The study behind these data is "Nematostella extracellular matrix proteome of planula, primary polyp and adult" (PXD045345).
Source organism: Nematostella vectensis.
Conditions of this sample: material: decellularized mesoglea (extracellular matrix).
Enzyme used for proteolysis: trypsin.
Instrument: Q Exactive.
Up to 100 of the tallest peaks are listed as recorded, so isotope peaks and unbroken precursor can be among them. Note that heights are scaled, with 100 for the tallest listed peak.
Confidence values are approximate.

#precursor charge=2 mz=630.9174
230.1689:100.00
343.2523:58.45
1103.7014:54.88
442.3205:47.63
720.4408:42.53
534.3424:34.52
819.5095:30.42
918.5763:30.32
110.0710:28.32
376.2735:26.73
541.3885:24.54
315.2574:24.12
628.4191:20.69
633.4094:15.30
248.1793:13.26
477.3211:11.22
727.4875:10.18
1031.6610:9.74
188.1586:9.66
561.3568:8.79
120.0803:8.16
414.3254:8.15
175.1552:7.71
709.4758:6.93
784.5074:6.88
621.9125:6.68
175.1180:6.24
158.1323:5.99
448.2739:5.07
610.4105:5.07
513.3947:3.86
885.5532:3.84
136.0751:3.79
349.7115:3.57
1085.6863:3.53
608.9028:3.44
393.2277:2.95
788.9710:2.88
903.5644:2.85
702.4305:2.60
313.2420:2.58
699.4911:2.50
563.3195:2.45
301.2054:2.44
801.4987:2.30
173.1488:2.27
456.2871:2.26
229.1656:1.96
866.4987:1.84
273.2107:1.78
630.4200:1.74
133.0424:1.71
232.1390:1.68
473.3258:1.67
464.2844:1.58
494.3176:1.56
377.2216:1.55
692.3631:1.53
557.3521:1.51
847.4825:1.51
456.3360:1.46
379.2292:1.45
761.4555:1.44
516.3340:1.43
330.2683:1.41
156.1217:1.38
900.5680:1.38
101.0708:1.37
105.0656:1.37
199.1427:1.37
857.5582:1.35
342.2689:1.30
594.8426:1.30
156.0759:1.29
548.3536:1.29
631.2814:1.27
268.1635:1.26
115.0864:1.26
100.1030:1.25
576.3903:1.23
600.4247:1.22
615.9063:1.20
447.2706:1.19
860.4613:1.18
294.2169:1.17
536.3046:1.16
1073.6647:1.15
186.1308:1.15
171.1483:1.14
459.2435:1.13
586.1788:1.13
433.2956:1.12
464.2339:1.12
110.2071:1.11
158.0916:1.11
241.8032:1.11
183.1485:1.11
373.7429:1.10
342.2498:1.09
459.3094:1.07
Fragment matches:
376.27  y1 +K(+229.16)
477.32  y2 +T
534.34  y3 +G
633.41  y4 +V
720.44  y5 +S
819.51  y6 +V
918.58  y7 +V
343.25  b1 +(+229.16)-L
442.32  b2 +V
541.39  b3 +V
628.42  b4 +S
727.49  b5 +V
784.51  b6 +G
885.55  b7 +T
459.31  y2-H2O
516.33  y3-H2O
702.43  y5-H2O
801.50  y6-H2O
900.57  y7-H2O
610.41  b4-H2O
709.48  b5-H2O
315.26  a1
414.33  a2
513.39  a3
600.42  a4
699.49  a5
857.56  a7
621.91  precursor-H2O++
171.15  internal VV-CO
199.14  internal VV
230.17  whole tag
Rank 1: (+229.16)-LVVSVGTK(+229.16)
How sure: high, 99%
Elemental formula: C52[13C]8H107N11[15N]2O15 | Theoretical neutral mass: 1259.8219 Da | Precursor error: -1.3 ppm | Bond coverage: 7 of 7 | Precursor neutral mass: 1259.820 Da | Order not fixed by the main ion series: none